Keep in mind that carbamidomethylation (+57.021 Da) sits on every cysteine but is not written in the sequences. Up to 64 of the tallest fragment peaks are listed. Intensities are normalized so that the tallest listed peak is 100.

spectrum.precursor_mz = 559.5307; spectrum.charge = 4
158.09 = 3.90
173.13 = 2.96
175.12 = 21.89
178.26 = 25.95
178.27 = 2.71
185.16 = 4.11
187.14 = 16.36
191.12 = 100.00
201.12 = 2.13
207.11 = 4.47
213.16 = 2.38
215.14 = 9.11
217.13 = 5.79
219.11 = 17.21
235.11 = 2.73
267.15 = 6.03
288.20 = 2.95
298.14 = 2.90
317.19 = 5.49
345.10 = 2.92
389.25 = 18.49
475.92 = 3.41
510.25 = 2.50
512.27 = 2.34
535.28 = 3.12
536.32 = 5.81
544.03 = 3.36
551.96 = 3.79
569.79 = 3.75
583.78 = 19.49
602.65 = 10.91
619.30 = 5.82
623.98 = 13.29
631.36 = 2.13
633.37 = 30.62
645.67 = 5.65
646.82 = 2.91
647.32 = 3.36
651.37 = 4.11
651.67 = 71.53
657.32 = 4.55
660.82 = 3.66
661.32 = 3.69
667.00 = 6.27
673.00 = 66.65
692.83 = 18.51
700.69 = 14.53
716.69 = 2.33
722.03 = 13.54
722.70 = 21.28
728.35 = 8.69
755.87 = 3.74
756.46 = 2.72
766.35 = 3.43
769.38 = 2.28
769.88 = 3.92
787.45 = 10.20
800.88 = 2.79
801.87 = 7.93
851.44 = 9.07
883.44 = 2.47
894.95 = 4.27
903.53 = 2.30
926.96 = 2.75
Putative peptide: AFFSEVERRFDAM(+15.99)PFTLR
Reliability: 99%
Not ruled out: nothing close
Modified residues: oxidation on M13 | Theoretical neutral mass: 2234.0943 Da | Error: -0.3 ppm | Share of listed intensity explained: 57% | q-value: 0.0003
Fragment assignments:
158.09 = 3.90 y1-NH3
173.13 = 2.96 unassigned
175.12 = 21.89 y1
178.26 = 25.95 unassigned
178.27 = 2.71 unassigned
185.16 = 4.11 unassigned
187.14 = 16.36 int TL-CO
191.12 = 100.00 a2
201.12 = 2.13 unassigned
207.11 = 4.47 int FS-CO
213.16 = 2.38 unassigned
215.14 = 9.11 int TL
217.13 = 5.79 unassigned
219.11 = 17.21 b2
235.11 = 2.73 int FS
267.15 = 6.03 unassigned
288.20 = 2.95 y2
298.14 = 2.90 unassigned
317.19 = 5.49 y5(2+)
345.10 = 2.92 unassigned
389.25 = 18.49 y3
475.92 = 3.41 y11(3+)
510.25 = 2.50 unassigned
512.27 = 2.34 unassigned
535.28 = 3.12 unassigned
536.32 = 5.81 y4
544.03 = 3.36 unassigned
551.96 = 3.79 y13(3+)
569.79 = 3.75 unassigned
583.78 = 19.49 unassigned
602.65 = 10.91 unassigned
619.30 = 5.82 unassigned
623.98 = 13.29 y15(3+)
631.36 = 2.13 unassigned
633.37 = 30.62 y5
645.67 = 5.65 unassigned
646.82 = 2.91 unassigned
647.32 = 3.36 unassigned
651.37 = 4.11 unassigned
651.67 = 71.53 unassigned
657.32 = 4.55 unassigned
660.82 = 3.66 unassigned
661.32 = 3.69 unassigned
667.00 = 6.27 unassigned
673.00 = 66.65 y16(3+)
692.83 = 18.51 unassigned
700.69 = 14.53 unassigned
716.69 = 2.33 unassigned
722.03 = 13.54 y17(3+)
722.70 = 21.28 unassigned
728.35 = 8.69 b12(2+)
755.87 = 3.74 unassigned
756.46 = 2.72 unassigned
766.35 = 3.43 unassigned
769.38 = 2.28 y12-NH3(2+)
769.88 = 3.92 y12-NH3(2+) M+1
787.45 = 10.20 y7-CH4SO
800.88 = 2.79 unassigned
801.87 = 7.93 b13(2+)
851.44 = 9.07 y7
883.44 = 2.47 y14-NH3(2+)
894.95 = 4.27 unassigned
903.53 = 2.30 unassigned
926.96 = 2.75 y15-NH3(2+)

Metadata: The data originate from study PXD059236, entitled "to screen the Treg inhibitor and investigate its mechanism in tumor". The sample was prepared from Homo sapiens. Sample details: strain: HEK293T expressing RUNX1-Clu-Myc; genotype: overexpression of RUNX1-Clu-Myc; treatment: MG132 then Lanatoside C; dose: MG132 5 µM; time: MG132 1 h, then Lanatoside C 6 h. Proteins were proteolysed with trypsin. Fragmentation by HCD; spectra measured on Orbitrap Fusion Lumos.